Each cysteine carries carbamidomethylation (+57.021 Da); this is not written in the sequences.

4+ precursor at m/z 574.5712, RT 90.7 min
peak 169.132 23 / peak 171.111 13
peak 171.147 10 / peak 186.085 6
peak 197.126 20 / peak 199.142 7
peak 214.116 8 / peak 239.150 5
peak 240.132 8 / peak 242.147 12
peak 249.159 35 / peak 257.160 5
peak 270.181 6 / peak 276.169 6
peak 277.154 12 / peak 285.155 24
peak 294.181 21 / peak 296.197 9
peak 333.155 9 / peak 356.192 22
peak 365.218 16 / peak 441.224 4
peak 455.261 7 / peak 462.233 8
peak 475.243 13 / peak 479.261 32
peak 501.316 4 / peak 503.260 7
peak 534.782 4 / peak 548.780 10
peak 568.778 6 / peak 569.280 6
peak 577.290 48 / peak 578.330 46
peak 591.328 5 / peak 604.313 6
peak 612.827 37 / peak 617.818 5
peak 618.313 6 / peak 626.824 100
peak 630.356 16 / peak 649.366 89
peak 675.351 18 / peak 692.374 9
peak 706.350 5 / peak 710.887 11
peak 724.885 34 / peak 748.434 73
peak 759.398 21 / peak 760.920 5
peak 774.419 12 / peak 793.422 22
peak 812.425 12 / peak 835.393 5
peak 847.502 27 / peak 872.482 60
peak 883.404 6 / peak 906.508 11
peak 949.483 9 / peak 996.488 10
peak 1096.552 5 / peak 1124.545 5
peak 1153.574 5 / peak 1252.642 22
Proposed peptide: KQIENAQHFGVPVVVAVNAFK, confident, 99%
Modifications: none; Chemical formula: C106H167N29O28; Precursor mass error: +0.9 ppm; Share of listed intensity explained: 74%; Bond coverage: 14 of 20; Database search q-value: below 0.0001; Observed mass: 2294.256 Da; Order taken from the database: K1-Q2, I3-Q7, F20-K21
Fragment matches: {"626.824": "b11++", "649.366": "y6+", "748.434": "y7+", "577.290": "b10++", "578.330": "y5+", "724.885": "b13++", "479.261": "y4+", "847.502": "y8+", "285.155": "AVN internal", "169.132": "VP-CO internal", "356.192": "AVNA internal", "1252.642": "b11+", "294.181": "y2+", "197.126": "VP internal", "675.351": "b12++", "365.218": "y3+", "171.111": "VA internal", "475.243": "b8++", "277.154": "y2-NH3+", "812.425": "b7+", "774.419": "b14++", "242.147": "QI internal", "171.147": "VV-CO internal", "548.780": "b9++", "949.483": "b8+", "296.197": "VPV internal", "333.155": "NAF internal", "462.233": "y4-NH3+", "214.116": "VN internal", "240.132": "y4++", "199.142": "VV internal", "618.313": "b11-NH3++", "186.085": "NA internal", "270.181": "VVA internal", "569.280": "b10-NH3++ isotope", "276.169": "y2-H2O+", "568.778": "b10-NH3++", "1153.574": "b10+", "617.818": "b11-H2O++", "239.150": "b2-H2O+", "257.160": "b2+", "1096.552": "b9+", "441.224": "HFGV internal"}

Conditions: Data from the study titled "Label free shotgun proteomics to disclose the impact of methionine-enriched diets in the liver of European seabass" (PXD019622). Sample origin: Dicentrarchus labrax. Recorded for this sample: material: liver; time: 85 days of feeding. The digestion used trypsin. Which instrument? Q Exactive.